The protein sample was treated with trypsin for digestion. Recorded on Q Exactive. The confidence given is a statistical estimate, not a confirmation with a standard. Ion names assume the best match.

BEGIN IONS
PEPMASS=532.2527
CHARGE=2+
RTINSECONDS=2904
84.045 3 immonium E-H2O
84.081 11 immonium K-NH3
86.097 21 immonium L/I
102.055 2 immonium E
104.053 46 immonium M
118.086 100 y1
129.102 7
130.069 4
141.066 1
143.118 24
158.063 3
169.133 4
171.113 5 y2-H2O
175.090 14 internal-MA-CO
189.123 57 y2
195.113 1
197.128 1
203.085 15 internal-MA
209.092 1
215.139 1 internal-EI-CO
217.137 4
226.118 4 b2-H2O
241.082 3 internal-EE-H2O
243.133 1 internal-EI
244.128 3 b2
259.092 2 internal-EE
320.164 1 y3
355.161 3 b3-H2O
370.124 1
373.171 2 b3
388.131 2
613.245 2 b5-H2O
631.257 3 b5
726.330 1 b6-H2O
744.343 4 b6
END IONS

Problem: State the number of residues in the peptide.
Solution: Peptide length = 9 residues.

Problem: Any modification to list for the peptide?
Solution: No, there is none to report.

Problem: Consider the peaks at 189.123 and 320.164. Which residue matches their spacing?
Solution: A difference of 131.041 is observed; it matches methionine (M), residue mass 131.040.

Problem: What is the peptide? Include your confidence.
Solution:
* DKEEEIMAV | confident, 99%

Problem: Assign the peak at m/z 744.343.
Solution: That's b6 at m/z 744.343, in other words the first 6 residues (DKEEEI), charge 1+.